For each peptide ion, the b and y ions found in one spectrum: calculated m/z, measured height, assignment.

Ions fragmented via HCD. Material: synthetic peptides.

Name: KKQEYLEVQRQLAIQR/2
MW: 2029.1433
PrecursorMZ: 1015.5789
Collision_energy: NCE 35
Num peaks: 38
175.119 999 y1
257.197 140 b2
303.178 130 y2
385.256 100 b3
416.262 90 y3
487.299 150 y4
514.298 110 b4
556.338 100 y9(2+)
600.383 110 y5
620.860 20 y10(2+)
651.862 20 b10(2+)
677.362 110 b5
715.891 40 b11(2+)
728.441 200 y6
758.933 490 y12(2+)
772.433 90 b12(2+)
790.446 130 b6
807.952 200 b13(2+)
823.455 110 y13(2+)
864.494 150 b14(2+)
884.542 20 y7
887.484 170 y14(2+)
919.488 150 b7
928.523 120 b15(2+)
951.531 140 y15(2+)
1012.601 40 y8
1018.557 90 b8
1111.669 70 y9
1146.615 50 b9
1240.712 40 y10
1302.716 50 b10
1353.796 30 y11
1430.775 30 b11
1516.859 40 y12
1543.859 20 b12
1614.896 30 b13
1727.980 40 b14
1856.039 110 b15

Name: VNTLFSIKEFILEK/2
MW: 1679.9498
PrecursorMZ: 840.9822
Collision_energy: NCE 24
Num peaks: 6
315.166 500 b3
389.239 500 y3
734.427 999 y12(2+)
906.529 500 y7
1106.646 999 y9
1253.714 999 y10

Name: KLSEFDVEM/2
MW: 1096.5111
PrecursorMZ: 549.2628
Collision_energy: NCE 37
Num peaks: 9
150.058 999 y1
242.186 70 b2
279.101 40 y2
329.218 60 b3
458.261 110 b4
605.329 140 b5
720.356 719 b6
819.425 220 b7
948.467 50 b8

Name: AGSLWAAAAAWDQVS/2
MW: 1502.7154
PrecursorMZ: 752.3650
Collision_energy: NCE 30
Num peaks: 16
106.050 170 y1
129.066 70 b2
205.118 599 y2
216.098 300 b3
333.177 80 y3
448.204 110 y4
515.261 430 b5
586.298 629 b6
634.283 180 y5
657.336 869 b7
728.373 719 b8
799.410 999 b9
870.447 969 b10
1056.526 280 b11
1171.553 180 b12
1299.612 250 b13

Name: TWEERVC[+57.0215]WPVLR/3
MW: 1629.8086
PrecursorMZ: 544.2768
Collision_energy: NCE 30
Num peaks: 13
175.119 40 y1
242.666 20 y4(2+)
288.134 80 b2
387.271 20 y3
484.324 180 y4
543.305 40 y8(2+)
607.827 190 y9(2+)
670.404 40 y5
672.348 999 y10(2+)
765.388 210 y11(2+)
830.434 20 y6
929.503 10 y7
961.420 30 b7

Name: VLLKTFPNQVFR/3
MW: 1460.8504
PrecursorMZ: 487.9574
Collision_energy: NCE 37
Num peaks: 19
175.119 559 y1
213.160 430 b2
322.187 679 y2
326.244 40 b3
380.709 140 y6(2+)
421.256 559 y3
454.243 40 y7(2+)
454.339 40 b4
549.314 390 y4
555.386 80 b5
568.814 130 y9(2+)
625.356 20 y10(2+)
663.357 350 y5
702.455 110 b6
760.410 999 y6
907.478 390 y7
913.551 20 b8
1008.526 759 y8
1136.621 80 y9

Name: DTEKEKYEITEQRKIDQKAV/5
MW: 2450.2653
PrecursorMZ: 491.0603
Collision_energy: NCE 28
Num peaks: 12
118.086 666 y1
189.123 333 y2
217.082 666 b2
362.552 999 y9(3+)
445.277 333 y4
476.944 500 y12(3+)
519.958 333 y13(3+)
543.325 333 y9(2+)
560.304 500 y5
574.312 500 y14(3+)
658.370 500 y11(2+)
669.672 333 b16(3+)

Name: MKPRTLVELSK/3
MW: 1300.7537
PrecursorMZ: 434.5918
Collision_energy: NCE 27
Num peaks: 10
147.113 50 y1
234.145 50 y2
260.143 30 b2
347.229 20 y3
476.271 20 y4
478.273 260 b8(2+)
521.816 999 y9(2+)
575.340 10 y5
585.864 140 y10(2+)
955.539 20 b8

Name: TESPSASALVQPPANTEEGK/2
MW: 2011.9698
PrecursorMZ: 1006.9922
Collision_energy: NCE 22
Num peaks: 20
147.113 20 y1
204.134 20 y2
563.267 20 y5
573.251 20 b6
660.284 30 b7
677.310 20 y6
731.321 50 b8
844.405 100 b9
845.400 30 y8
848.431 210 y17(2+)
891.947 100 y18(2+)
942.453 999 y9
943.473 220 b10
1070.511 210 y10
1071.532 410 b11
1169.580 150 y11
1282.664 100 y12
1353.701 50 y13
1440.733 70 y14
1511.770 20 y15

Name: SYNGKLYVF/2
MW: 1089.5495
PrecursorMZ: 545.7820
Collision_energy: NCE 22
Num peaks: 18
166.086 999 y1
251.103 430 b2
265.155 240 y2
365.146 50 b3
413.708 50 b7(2+)
420.734 30 y7(2+)
422.167 20 b4
428.218 20 y3
463.243 150 b8(2+)
502.266 50 y8(2+)
541.302 10 y4
550.262 30 b5
663.346 70 b6
669.397 30 y5
726.419 230 y6
826.409 609 b7
840.461 979 y7
925.478 959 b8

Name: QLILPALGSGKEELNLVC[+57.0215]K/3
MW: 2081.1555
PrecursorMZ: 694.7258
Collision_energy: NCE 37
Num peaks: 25
147.113 180 y1
242.150 330 b2
307.143 999 y2
355.234 250 b3
406.212 220 y3
468.318 20 b4
519.296 70 y4
633.339 120 y5
638.832 40 y11(2+)
667.343 80 y12(2+)
723.885 200 y13(2+)
746.423 80 y6
759.403 110 y14(2+)
807.930 310 y15(2+)
864.472 50 y16(2+)
875.466 100 y7
893.545 70 b9
1004.508 150 y8
1132.603 30 y9
1189.625 60 y10
1276.657 50 y11
1333.678 120 y12
1446.762 50 y13
1517.799 20 y14
1614.852 30 y15

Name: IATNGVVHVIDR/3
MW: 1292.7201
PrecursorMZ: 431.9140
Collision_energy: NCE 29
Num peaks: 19
175.119 643 y1
185.128 528 b2
286.176 23 b3
290.146 92 y2
320.182 299 y5(2+)
369.716 218 y6(2+)
403.230 344 y3
419.251 57 y7(2+)
447.761 436 y8(2+)
502.298 413 y4
504.783 505 y9(2+)
555.307 999 y10(2+)
556.309 92 b6
590.825 987 y11(2+)
639.357 735 y5
738.426 689 y6
837.494 80 y7
894.516 253 y8
1008.559 92 y9

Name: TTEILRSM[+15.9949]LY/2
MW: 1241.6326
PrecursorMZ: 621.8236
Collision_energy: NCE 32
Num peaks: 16
182.081 529 y1
203.103 729 b2
295.165 290 y2
332.145 380 b3
401.227 30 b7(2+)
445.229 130 b4
474.745 80 b8(2+)
685.334 420 y5
714.414 180 b6
798.418 839 y6
801.446 80 b7
911.502 749 y7
948.482 440 b8
1040.544 999 y8
1061.566 90 b9
1141.592 50 y9

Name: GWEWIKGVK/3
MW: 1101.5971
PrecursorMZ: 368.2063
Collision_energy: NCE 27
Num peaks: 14
147.113 666 y1
216.152 74 y4(2+)
244.108 888 b2
246.181 74 y2
272.694 111 y5(2+)
303.203 999 y3
365.734 370 y6(2+)
373.151 74 b3
430.255 629 y7(2+)
431.298 814 y4
523.295 74 y8(2+)
544.382 851 y5
730.461 185 y6
859.504 74 y7